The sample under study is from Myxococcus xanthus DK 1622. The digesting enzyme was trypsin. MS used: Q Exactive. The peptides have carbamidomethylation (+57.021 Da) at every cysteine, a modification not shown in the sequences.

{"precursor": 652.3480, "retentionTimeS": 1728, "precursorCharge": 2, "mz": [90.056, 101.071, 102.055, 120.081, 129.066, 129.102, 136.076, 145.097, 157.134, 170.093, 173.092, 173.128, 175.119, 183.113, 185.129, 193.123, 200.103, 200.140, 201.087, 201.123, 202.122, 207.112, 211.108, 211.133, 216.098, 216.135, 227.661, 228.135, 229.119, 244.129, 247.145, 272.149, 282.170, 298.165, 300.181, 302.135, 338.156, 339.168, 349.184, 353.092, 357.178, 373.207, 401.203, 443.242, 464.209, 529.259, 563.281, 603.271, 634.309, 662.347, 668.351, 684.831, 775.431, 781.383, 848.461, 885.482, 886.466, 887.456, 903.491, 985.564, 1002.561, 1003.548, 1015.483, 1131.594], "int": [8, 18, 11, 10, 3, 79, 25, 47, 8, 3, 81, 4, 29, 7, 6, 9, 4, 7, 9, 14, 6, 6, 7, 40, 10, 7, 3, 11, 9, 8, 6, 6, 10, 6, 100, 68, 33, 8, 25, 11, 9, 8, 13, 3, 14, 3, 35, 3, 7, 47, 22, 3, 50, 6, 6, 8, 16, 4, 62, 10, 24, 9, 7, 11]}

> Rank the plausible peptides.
{"TAEVQLVVDSSR": "99%"}

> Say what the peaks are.
immonium Q (101.07), immonium E (102.06), a2 (145.10), b2 (173.09), y1 (175.12), int(VQ-CO) (200.14), int(AE) (201.09), int(EV-CO) (201.12), int(EV-H2O) (211.11), int(VQ) (228.14), int(EV) (229.12), b3 (302.14), int(EVQ-H2O) (339.17), y3 (349.18), int(EVQ) (357.18), a4 (373.21), b4 (401.20), y8-H2O²⁺ (443.24), y4 (464.21), b5 (529.26), y5 (563.28), y6 (662.35), y7 (775.43), y8-H2O (885.48), y8-NH3 (886.47), y8 (903.49), y9 (1002.56), y10 (1131.59)

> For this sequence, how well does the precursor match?
Compared with the calculated m/z (652.3462), the error amounts to +2.7 ppm.

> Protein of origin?
Sodium ABC transporter, permease protein (MXAN_6826, Q1CXD0), residues 113 to 124.

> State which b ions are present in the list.
b2, b3, b4 and b5.

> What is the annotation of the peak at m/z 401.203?
The ion observed at m/z 401.203 is b4. It represents the first 4 residues (TAEV), charge 1+.